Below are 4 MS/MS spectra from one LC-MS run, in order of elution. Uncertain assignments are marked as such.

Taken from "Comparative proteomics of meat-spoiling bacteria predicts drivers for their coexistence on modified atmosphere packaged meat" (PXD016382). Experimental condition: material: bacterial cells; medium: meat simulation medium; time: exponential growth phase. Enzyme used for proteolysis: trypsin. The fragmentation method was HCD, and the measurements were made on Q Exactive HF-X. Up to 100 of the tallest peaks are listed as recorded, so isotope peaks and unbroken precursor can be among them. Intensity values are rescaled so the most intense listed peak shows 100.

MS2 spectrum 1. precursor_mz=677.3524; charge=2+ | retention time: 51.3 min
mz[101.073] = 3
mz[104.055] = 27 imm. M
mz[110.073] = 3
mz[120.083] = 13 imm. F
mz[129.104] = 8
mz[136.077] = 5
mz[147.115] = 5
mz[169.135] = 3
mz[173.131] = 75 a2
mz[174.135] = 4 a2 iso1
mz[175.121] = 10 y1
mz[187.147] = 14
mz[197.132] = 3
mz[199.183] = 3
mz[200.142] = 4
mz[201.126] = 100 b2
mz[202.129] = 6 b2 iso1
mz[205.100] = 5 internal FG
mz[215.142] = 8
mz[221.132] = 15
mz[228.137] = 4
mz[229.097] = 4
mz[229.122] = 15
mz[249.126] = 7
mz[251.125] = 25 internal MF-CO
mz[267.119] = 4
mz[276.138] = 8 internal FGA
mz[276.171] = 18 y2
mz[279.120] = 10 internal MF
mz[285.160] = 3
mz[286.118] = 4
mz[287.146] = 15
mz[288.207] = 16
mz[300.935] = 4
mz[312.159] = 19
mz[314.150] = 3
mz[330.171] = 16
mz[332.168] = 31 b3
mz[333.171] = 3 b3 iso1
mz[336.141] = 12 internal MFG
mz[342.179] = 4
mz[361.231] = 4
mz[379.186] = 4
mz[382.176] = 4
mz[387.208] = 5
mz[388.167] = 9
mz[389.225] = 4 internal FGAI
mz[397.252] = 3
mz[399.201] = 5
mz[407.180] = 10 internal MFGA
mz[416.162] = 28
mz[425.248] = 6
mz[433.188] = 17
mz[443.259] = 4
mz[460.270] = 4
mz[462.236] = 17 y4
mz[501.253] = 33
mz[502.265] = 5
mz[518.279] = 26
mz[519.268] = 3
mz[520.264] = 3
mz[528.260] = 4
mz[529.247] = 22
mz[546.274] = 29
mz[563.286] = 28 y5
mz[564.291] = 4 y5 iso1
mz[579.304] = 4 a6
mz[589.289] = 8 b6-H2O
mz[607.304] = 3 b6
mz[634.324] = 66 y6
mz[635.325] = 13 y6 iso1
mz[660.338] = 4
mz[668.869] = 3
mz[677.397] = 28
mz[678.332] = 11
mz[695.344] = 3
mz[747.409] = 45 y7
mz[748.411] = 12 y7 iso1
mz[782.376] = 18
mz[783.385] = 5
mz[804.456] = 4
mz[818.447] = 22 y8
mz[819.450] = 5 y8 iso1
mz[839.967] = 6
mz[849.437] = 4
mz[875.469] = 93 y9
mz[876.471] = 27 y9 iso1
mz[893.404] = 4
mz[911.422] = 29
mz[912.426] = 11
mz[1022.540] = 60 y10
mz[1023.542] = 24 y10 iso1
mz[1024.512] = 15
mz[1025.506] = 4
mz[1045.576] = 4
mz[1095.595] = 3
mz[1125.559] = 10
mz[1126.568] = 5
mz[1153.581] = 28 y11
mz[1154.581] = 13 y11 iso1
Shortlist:
1. SIMFGAIATGETR | 0.99
Elemental formula: C58H96N16O19S
Taxon: Carnobacterium divergens
Probably mixed in: DLTIESYEDLR, charge 2, m/z 677.34; its peaks: 229.12 b2, 288.21 y2, 330.17 b3, 443.26 b4, 695.34 y5, 782.38 y6, 911.42 y7, 1024.51 y8, 1125.56 y9

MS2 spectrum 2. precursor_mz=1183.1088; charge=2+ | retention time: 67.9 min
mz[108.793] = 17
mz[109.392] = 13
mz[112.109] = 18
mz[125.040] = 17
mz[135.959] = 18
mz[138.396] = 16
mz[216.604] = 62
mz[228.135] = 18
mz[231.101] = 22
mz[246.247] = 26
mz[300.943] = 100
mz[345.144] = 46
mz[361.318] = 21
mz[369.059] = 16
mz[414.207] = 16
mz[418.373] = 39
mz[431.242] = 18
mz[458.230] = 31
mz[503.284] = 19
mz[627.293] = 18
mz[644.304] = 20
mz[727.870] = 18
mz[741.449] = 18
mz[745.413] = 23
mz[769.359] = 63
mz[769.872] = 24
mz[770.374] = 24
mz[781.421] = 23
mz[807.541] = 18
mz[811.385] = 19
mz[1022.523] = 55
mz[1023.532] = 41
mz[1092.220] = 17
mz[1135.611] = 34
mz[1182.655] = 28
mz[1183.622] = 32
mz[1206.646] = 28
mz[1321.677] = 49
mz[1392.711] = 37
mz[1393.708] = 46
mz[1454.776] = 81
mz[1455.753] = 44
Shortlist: none found

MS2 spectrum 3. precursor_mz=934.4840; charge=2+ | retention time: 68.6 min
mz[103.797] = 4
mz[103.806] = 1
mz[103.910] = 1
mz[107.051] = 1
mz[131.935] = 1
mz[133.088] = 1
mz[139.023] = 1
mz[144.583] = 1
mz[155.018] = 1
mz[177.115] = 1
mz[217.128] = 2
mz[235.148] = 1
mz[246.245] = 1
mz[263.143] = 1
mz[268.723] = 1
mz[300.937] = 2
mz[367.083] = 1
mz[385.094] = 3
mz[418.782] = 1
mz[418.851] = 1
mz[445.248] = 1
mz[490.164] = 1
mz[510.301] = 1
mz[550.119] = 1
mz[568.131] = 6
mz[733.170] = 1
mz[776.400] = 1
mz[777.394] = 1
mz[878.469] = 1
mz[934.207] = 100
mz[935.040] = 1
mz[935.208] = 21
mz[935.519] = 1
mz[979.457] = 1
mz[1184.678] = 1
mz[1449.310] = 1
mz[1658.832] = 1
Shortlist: no confident match

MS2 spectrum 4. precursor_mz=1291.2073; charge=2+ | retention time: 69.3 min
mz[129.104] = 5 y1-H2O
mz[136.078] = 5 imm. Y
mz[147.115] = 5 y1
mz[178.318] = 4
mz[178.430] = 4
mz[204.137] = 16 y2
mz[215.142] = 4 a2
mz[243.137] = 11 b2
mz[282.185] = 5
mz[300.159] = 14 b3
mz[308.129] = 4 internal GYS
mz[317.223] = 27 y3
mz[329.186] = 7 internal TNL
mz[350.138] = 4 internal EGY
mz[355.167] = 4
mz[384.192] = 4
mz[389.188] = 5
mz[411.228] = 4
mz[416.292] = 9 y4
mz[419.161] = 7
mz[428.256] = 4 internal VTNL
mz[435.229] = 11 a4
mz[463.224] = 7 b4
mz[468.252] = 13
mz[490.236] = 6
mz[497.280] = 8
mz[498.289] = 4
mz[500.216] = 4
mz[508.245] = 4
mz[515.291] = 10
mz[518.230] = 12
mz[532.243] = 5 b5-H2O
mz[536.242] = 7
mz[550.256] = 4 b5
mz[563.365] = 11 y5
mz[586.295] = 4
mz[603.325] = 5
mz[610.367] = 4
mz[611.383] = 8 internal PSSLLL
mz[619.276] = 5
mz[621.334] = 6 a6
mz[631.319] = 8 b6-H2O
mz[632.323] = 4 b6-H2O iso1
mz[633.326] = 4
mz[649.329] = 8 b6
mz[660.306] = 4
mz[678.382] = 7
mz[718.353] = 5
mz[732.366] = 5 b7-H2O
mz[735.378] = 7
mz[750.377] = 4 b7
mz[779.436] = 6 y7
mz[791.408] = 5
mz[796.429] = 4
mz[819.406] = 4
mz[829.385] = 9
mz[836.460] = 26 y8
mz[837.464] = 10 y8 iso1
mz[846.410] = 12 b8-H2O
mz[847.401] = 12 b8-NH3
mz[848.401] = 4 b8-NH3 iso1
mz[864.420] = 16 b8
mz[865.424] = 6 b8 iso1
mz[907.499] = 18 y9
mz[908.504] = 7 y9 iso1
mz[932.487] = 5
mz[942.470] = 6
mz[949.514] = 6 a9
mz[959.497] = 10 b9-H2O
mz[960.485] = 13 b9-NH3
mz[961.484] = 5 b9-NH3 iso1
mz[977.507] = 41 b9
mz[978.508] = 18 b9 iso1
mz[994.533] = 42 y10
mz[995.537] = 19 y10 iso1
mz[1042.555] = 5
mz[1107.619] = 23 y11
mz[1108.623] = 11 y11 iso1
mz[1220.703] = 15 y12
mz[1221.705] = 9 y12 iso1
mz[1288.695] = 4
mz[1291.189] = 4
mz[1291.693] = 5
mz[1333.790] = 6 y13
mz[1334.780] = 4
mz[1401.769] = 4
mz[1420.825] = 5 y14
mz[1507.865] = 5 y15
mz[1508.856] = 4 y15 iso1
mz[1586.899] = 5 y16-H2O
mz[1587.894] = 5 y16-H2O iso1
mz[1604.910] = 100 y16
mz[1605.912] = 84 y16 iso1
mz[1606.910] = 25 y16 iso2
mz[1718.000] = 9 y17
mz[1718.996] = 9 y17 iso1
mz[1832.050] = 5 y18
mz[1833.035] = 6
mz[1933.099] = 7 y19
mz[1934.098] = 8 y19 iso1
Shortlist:
1. IEGYSVTNLPSSLLLSAGTDFVLGK | 0.99
Elemental formula: C117H189N27O38
Taxon: Carnobacterium divergens